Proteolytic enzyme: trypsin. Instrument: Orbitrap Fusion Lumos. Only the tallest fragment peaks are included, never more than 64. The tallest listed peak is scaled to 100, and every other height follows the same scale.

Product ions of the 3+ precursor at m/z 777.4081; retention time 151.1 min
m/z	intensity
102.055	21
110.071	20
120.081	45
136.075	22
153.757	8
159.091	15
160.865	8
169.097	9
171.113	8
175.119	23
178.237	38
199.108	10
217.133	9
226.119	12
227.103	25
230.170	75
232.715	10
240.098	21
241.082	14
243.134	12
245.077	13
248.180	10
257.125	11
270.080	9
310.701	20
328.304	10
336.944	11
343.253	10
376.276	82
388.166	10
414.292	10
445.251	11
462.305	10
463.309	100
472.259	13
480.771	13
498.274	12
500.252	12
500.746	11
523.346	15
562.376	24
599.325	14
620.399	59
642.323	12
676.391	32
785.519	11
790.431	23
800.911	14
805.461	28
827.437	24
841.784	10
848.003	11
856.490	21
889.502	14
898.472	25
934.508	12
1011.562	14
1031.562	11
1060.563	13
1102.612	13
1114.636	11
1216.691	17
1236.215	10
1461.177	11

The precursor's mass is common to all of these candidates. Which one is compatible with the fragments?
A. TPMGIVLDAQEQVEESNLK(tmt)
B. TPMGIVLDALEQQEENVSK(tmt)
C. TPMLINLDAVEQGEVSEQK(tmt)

B = TPMGIVLDALEQQEENVSK(tmt). b and y ions matched in the spectrum: 6 for A, 11 for B and 3 for C.

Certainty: 0.99
Peak labels: y1 376.276; y2 463.309; y3 562.376; y5 805.461; y6 934.508; b2 199.108; b5 500.252; b6 599.325; b8 827.437; b9 898.472; b10 1011.562; y12-H2O(2+) 800.911; a2 171.113; a5 472.259; internal PMGIV 498.274; imm E 102.055; whole tag 230.170